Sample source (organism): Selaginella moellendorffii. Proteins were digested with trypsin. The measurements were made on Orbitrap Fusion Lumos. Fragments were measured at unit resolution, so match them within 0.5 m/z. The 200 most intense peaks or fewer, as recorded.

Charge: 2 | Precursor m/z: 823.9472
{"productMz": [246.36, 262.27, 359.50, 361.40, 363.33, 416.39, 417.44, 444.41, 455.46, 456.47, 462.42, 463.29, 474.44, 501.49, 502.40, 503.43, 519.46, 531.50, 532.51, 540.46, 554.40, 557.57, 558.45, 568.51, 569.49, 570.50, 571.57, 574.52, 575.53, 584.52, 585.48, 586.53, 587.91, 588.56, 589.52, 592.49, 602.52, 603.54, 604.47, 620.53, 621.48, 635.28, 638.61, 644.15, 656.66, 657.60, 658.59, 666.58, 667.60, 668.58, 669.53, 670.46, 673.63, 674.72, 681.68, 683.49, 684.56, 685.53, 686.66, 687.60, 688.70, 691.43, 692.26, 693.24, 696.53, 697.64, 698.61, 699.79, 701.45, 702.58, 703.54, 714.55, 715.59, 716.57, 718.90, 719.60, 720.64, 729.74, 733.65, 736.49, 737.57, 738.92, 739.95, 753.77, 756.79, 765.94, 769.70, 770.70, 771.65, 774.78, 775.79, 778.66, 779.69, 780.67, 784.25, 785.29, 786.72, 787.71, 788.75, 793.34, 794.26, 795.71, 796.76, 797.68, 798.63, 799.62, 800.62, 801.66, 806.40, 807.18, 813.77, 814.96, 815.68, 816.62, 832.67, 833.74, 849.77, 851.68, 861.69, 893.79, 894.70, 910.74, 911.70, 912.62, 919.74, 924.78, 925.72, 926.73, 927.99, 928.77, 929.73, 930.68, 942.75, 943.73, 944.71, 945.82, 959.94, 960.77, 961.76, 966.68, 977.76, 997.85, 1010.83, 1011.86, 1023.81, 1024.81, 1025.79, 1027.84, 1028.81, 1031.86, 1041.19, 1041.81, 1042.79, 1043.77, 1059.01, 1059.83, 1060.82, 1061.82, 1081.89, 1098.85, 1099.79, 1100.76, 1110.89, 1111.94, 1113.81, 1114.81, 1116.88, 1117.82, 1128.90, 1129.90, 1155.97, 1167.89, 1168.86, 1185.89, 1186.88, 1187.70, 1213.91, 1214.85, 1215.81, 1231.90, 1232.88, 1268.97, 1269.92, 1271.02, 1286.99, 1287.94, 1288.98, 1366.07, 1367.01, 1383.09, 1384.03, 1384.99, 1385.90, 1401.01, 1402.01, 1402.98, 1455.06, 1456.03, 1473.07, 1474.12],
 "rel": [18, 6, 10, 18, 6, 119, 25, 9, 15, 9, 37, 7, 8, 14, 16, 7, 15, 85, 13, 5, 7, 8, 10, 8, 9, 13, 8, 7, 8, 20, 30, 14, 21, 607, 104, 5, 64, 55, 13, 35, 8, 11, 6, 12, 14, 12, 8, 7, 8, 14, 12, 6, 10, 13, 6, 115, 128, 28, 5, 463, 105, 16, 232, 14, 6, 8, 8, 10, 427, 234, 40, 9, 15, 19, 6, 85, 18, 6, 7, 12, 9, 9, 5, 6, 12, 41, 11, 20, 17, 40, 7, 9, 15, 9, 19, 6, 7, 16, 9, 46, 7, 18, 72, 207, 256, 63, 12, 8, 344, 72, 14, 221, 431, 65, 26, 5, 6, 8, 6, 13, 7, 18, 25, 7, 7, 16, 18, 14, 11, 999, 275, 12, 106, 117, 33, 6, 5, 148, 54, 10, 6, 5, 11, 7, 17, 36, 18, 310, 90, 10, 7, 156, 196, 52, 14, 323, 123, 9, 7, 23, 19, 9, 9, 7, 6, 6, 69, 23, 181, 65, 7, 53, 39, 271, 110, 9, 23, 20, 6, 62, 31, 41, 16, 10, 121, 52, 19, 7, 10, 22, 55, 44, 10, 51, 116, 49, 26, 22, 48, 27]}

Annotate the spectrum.
416.39	y4
531.50	y5 +D
588.56	y6 +G
687.60	y7 +V
815.68	y8 +Q
928.77	y9 +L
1027.84	y10 +V
1128.90	y11 +T
1185.89	y12 +G
1286.99	y13 +T
1401.01	y14 +N
774.78	y15++ +F
462.42	b4
620.53	b6 +GT
719.60	b7 +V
832.67	b8 +L
960.77	b9 +Q
1059.83	b10 +V
1116.88	b11 +G
1231.90	b12 +D
1402.01	b14 +GI
1473.07	b15 +A
797.68	y8-H2O
798.63	y8-NH3
911.70	y9-NH3
1167.89	y12-H2O
1268.97	y13-H2O
1383.09	y14-H2O
692.26	y14-H2O++
602.52	b6-H2O
942.75	b9-H2O
943.73	b9-NH3
1041.81	b10-H2O
1042.79	b10-NH3
1098.85	b11-H2O
1213.91	b12-H2O
1455.06	b15-H2O
814.96	prec-H2O++
417.44	y4 13C
463.29	b4 13C
532.51	y5 13C
589.52	y6 13C
621.48	b6 13C
688.70	y7 13C
720.64	b7 13C
799.62	y8-NH3 13C
816.62	y8 13C
833.74	b8 13C
912.62	y9-NH3 13C
929.73	y9 13C
944.71	b9-NH3 13C
961.76	b9 13C
1028.81	y10 13C
1043.77	b10-NH3 13C
1060.82	b10 13C
1117.82	b11 13C
1129.90	y11 13C
1186.88	y12 13C
1232.88	b12 13C
1287.94	y13 13C
1402.98	b14 13C
1474.12	b15 13C

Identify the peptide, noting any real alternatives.
  VFNTGTVLQVGDGIAR: 99%

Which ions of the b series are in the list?
b4, b6, b7, b8, b9, b10, b11, b12, b14 and b15.

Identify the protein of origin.
ATP synthase subunit alpha (atpA, C7B2E9), residues 26 to 41.

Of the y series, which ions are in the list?
y4, y5, y6, y7, y8, y9, y10, y11, y12, y13, y14 and y15.